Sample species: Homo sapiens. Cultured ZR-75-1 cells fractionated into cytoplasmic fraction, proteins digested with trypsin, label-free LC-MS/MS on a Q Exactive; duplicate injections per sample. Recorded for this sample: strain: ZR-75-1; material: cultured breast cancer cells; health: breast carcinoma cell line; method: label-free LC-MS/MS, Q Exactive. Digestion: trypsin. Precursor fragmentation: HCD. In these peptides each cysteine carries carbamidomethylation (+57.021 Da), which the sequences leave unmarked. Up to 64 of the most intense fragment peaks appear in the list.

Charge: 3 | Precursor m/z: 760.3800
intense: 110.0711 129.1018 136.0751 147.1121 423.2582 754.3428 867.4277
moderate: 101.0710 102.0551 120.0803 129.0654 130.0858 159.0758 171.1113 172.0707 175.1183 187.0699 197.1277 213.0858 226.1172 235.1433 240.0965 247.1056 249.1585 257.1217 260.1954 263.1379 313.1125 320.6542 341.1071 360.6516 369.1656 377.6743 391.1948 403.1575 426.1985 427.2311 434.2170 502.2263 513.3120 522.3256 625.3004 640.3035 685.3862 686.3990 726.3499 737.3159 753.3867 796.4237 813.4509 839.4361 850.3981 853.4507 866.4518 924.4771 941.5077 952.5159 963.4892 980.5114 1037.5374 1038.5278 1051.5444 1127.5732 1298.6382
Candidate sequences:
1. NPQREEIIGN[Deamidated]GEQQYVYLK [leaning, 80%]
2. NPQREEIIGNGEQQYVYLK with an M+1 precursor [doubtful, 20%]
Protein: Endoribonuclease LACTB2 (LACTB2, Q53H82)
Precursor neutral mass: 2278.118 Da
Fragment matches under the best match:
  101.0710 Imm-Q
  102.0551 Imm-E
  129.1018 y_1-H2O
  130.0858 y_1-NH3
  136.0751 Imm-Y
  147.1121 y_1
  159.0758 int GE-CO
  171.1113 int IG
  187.0699 int GE
  226.1172 int PQ
  235.1433 int YV-CO
  257.1217 int QQ
  260.1954 y_2
  263.1379 int YV
  369.1656 b_6-NH3²⁺
  377.6743 b_6²⁺
  391.1948 int QYV
  423.2582 y_3
  426.1985 int YVY
  434.2170 b_7²⁺
  522.3256 y_4
  625.3004 b_5
  640.3035 int PQREE
  685.3862 y_5
  726.3499 a_6
  737.3159 b_6-NH3
  753.3867 int PQREEI
  754.3428 b_6
  796.4237 y_6-NH3
  813.4509 y_6
  839.4361 a_7
  850.3981 b_7-NH3
  867.4277 b_7
  924.4771 y_7-NH3
  941.5077 y_7
  952.5159 a_8
  963.4892 b_8-NH3
  980.5114 b_8
  1037.5374 b_9
  1127.5732 y_9